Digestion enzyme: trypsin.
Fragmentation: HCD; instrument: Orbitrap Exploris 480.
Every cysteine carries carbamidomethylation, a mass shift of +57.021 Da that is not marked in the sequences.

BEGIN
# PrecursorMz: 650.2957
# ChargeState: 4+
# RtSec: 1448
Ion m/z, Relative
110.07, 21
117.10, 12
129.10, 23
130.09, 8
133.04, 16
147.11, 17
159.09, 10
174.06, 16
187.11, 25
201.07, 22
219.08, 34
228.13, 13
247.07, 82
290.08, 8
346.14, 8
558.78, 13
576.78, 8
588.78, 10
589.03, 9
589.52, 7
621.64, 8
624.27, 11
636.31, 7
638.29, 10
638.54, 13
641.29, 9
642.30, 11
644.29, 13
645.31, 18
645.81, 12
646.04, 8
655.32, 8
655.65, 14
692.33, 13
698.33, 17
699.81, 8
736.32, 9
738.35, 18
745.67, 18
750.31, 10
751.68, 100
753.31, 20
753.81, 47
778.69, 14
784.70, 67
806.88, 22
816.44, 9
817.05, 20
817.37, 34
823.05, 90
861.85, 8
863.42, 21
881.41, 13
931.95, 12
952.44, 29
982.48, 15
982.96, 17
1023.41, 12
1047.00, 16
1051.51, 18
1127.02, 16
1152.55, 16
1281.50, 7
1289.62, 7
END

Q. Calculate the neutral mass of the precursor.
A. 2597.154 Da [(m/z − 1.00728) × 4].

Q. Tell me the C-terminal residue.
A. Residue: lysine (K).

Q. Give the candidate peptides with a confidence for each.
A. MDVCETHLHWHTVAKETCSEK
Conf.: confident

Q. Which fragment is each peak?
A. H immonium (110.07) | y1-H2O+ (129.10) | y1-NH3+ (130.09) | C(cam) immonium (133.04) | y1+ (147.11) | W immonium (159.09) | a2+ (219.08) | b2+ (247.07) | int. CE (290.08) | b3+ (346.14) | y10++ (576.78) | y19++++ (588.78) | y15+++ (621.64) | y5+ (624.27) | y11-H2O++ (636.31) | y11++ (645.31) | p-NH3++++ (646.04) | y16+++ (655.32) | y16+++ iso1 (655.65) | y17+++ (698.33) | y12++ (738.35) | y18+++ (751.68) | y6+ (753.31) | y19+++ (784.70) | y13++ (806.88) | y20+++ (823.05) | y14++ (863.42) | y7+ (881.41) | y15++ (931.95) | y8+ (952.44) | y16++ (982.48) | y17++ (1047.00) | y9+ (1051.51) | y18++ (1127.02) | y11+ (1289.62)